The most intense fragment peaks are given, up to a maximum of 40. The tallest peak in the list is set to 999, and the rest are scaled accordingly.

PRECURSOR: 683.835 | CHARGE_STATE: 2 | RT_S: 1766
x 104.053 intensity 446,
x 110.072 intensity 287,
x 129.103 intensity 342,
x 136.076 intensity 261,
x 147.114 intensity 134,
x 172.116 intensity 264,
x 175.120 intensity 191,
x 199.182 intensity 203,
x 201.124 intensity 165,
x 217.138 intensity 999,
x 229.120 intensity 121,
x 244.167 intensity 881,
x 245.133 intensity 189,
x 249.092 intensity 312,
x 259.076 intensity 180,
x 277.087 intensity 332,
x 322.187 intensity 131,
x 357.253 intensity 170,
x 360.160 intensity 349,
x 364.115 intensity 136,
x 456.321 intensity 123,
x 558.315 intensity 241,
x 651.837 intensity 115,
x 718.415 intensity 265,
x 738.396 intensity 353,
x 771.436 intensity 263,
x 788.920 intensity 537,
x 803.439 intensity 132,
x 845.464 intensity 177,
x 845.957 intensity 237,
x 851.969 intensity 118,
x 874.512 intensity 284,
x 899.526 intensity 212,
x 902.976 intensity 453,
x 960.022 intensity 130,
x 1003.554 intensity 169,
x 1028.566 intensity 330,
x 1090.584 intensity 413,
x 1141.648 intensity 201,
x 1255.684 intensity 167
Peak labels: Imm-M = 104.053 | y1-18 = 129.103 | y1 = 147.114 | y2 = 244.167 | a2 = 249.092 | b2-18 = 259.076 | b2 = 277.087 | y3 = 357.253 | y4 = 456.321 | precursor-64^2 = 651.837 | y6 = 718.415 | y8 = 874.512 | y9 = 1003.554 | y10 = 1090.584
Interpretation: M(ox)ESEGVFDVLPK
Chance of being right: 99%
Competing matches: none in contention
Modified residues: oxidation on M1
Monoisotopic mass: 1365.6486 Da
Matched intensity: 38%
Backbone bonds with an ion: 8 of 11
Protein match: Small ribosomal subunit protein uS2 (rpsB, A0A8S0Y3Y4)
Location: 120-131

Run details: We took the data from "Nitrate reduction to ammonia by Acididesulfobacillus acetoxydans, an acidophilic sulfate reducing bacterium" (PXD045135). Taxon: Acididesulfobacillus acetoxydans. Recorded for this sample: strain: DSM 29876; material: cells; medium: anoxic basal medium with glycerol and yeast extract; time: mid-exponential phase; treatment: sulfate as electron acceptor (20 mM sulfate). Digestion enzyme: trypsin. For these measurements the instrument was Orbitrap Exploris 480 and fragmentation was done by HCD.